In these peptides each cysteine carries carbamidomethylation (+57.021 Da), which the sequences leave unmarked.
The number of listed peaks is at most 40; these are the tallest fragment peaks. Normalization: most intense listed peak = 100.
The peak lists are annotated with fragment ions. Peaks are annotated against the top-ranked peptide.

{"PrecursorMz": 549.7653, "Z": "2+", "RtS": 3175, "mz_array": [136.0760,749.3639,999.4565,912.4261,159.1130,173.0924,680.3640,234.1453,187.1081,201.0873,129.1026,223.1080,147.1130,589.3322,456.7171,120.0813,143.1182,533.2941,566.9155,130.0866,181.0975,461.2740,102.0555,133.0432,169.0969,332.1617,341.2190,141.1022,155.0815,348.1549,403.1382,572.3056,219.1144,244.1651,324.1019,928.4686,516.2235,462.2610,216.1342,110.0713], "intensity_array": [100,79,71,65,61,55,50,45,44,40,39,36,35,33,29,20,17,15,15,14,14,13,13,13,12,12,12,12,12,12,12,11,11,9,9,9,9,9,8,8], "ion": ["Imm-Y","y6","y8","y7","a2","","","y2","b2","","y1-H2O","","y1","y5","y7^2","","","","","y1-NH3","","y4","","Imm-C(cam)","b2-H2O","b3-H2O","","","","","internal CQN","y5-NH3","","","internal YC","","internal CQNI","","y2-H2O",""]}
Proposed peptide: VSYCQNISK
Estimated probability: 99%
Modified residues: only the fixed ones | Theoretical neutral mass: 1097.5175 Da | Mass error: -1.4 ppm | Bond coverage: 7 of 8 | Observed mass: 1097.516 Da

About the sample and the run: Organism of origin: Homo sapiens. Experimental condition: material: colorectal tissue, microdissected cells (FFPE); clinical group: cancer. Fragmentation type: HCD.